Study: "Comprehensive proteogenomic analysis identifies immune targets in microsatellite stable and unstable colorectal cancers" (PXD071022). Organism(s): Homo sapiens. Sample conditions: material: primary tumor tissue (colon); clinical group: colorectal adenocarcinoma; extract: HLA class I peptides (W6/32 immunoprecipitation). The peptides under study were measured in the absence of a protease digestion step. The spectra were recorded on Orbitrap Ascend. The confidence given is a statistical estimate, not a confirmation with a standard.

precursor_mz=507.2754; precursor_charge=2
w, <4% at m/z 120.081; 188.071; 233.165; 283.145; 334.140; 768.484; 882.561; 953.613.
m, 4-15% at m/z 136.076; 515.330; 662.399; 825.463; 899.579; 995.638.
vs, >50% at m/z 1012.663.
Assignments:
ion	m/z
y5	515.33
y6	662.40
y7	825.46
b3-H2O	334.14
F immonium	120.08
Y immonium	136.08
Rank 1: STYFGVRAL
Match confidence: 90%
Modified residues: none; Calculated monoisotopic mass: 1012.5342 Da; Error: +2.0 ppm; Matched intensity: 19%; Bond coverage: 3 of 8; Protein: Sialoadhesin (SIGLEC1, Q9BZZ2); Residues: 1625-1633; Protein's organism: Homo sapiens; Measured neutral mass: 1012.536 Da